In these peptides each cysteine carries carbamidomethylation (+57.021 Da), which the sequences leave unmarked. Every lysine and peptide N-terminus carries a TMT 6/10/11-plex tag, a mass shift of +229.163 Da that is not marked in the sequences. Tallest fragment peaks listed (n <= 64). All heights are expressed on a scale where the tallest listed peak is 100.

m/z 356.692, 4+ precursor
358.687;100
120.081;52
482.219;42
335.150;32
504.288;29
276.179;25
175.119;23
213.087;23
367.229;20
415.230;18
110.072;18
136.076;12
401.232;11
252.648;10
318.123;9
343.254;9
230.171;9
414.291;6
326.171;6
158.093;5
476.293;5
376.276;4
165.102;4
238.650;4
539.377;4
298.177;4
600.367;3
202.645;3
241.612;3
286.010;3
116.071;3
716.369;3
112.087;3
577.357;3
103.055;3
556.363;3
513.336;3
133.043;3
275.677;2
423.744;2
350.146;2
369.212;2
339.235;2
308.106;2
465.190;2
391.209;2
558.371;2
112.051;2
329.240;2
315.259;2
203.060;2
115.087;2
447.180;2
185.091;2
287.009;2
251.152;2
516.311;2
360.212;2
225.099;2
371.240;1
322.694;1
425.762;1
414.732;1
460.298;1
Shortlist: {"HHPDLIFCR": "99%"}
Mods: only the fixed ones
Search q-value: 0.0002
Observed mass: 1422.739 Da
Order taken from the database: P3-D4
Peak annotations:
  110.07 immonium H
  112.09 immonium R-NH3
  120.08 immonium F
  133.04 immonium C(cam)
  158.09 y1-NH3
  175.12 y1
  185.09 PD-CO internal
  213.09 PD internal
  230.17 cleaved tag
  241.61 y3++
  252.65 b2++
  308.11 FC internal
  318.12 y2-NH3
  326.17 PDL internal
  335.15 y2
  339.24 a1
  350.15 HPD internal
  358.69 b4++
  367.23 b1
  415.23 b5++
  465.19 y3-NH3
  476.29 a2
  482.22 y3
  504.29 b2
  716.37 b4

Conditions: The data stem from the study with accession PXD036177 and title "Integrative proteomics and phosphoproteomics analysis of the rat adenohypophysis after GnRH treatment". The material is from Rattus norvegicus. enzyme=trypsin. For these measurements the instrument was Q Exactive HF and fragmentation was done by HCD.